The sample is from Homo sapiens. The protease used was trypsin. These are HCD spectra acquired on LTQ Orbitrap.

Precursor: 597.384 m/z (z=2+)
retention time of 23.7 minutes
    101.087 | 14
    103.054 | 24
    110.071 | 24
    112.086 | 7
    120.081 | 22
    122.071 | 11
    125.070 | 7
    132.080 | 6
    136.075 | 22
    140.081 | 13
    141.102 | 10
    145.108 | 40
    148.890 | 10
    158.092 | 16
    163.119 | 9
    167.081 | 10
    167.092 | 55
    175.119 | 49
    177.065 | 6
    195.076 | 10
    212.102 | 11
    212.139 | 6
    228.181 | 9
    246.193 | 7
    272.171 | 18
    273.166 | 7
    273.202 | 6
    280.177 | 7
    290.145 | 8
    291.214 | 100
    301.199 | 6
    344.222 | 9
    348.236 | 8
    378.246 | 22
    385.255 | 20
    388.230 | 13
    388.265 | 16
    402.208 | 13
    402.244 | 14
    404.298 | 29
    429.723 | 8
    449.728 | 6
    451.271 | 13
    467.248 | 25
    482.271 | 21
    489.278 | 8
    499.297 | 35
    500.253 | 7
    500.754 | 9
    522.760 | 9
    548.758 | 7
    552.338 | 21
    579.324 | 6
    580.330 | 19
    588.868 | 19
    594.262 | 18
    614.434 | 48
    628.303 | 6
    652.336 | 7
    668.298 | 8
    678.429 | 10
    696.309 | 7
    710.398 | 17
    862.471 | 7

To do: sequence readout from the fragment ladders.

The precursor is at m/z 597.384, its charge is 2+, and its neutral mass is 1192.753 Da.

y series (read from the C-terminus; start 19.018, water plus a proton):
y1 291.214: +272.196 = K(+144.10)
y2 404.298: +113.084 = L/I
y4 614.434: +210.136 = a gap that fits L/I + P (order open)
MH+ minus the last y ion: 579.33 = residues not identified by this step

From a start of one proton (1.007), the b ions read from the N-terminal end:
b1 273.166: +272.159 = Q with the terminal +144.10
b2 467.248: +194.082 = H(+57.02)
b3 580.330: +113.082 = L/I

Sequence with mass gaps: [iTRAQ4plex]-QH[Carbamidomethyl]L(210.136 Da)LK[iTRAQ4plex]. Read L as L or I.

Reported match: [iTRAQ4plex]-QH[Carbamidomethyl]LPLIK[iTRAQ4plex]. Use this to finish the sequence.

PL weighs 210.137, for the gap of 210.136.
Its calculated mass is 1192.754 Da, and the precursor gives 1192.753.

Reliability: 0.90
Peaks accounted for:
| m/z | ion |
|---|---|
| 291.214 | y1 |
| 614.434 | y4 |
| 145.108 | whole tag |
| 404.298 | y2 |
| 467.248 | b2 |
| 110.071 | imm(H) |
| 552.338 | a3 |
| 580.330 | b3 |
| 588.868 | prec-NH3^2 |
| 273.166 | b1 |
| 273.202 | y1-H2O |